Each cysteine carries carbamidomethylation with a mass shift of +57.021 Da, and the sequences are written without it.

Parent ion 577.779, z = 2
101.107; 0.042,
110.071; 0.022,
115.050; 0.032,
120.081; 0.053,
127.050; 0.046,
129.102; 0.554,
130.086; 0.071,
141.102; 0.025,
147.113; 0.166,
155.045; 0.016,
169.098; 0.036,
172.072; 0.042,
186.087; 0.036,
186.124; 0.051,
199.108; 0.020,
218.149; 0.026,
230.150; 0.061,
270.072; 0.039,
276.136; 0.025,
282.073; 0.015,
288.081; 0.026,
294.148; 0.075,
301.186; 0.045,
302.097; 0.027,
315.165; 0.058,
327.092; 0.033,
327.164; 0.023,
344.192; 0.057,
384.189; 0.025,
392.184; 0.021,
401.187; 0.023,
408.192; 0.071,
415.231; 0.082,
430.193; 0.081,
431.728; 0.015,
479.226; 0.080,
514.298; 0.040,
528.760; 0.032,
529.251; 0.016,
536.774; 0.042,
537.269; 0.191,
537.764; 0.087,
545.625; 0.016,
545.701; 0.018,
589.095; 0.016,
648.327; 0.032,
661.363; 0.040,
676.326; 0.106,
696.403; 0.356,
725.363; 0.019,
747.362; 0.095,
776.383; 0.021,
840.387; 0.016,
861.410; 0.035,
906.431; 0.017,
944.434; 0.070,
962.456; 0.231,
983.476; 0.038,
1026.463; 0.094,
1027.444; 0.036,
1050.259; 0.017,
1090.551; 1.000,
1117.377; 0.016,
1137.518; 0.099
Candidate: KGEDFVANM[Oxidation]K (high, 99%)
Mods: oxidation on M9
Theoretical neutral mass: 1153.5438 Da
Taxon: Danio rerio
Measured neutral mass: 1153.543 Da
Ion assignments:
a1 101.107
F immonium 120.081
y1-H2O 129.102
y1-NH3 130.086
y1 147.113
b2-NH3 169.098
b2 186.124
y2-CH4SO 230.150
y2-H2O 276.136
y2 294.148
GED internal 302.097
b3 315.165
y3-CH4SO 344.192
y3 408.192
y4-CH4SO 415.231
b4 430.193
y4 479.226
y5-CH4SO 514.298
y6-CH4SO 661.363
b6 676.326
y6 725.363
b7 747.362
y7 840.387
b8 861.410
y9-CH4SO 962.456
y9 1026.463

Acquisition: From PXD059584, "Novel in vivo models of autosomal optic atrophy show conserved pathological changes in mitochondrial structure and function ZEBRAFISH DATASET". This sample is of Danio rerio origin. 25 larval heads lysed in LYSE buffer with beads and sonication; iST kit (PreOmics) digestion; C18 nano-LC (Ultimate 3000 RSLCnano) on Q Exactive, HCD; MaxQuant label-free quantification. Sample conditions: material: larval heads. Digestion: trypsin. These spectra were measured on Q Exactive. Peaks come from MaxQuant's processed lists, in which most multiply charged fragments are given as 1+.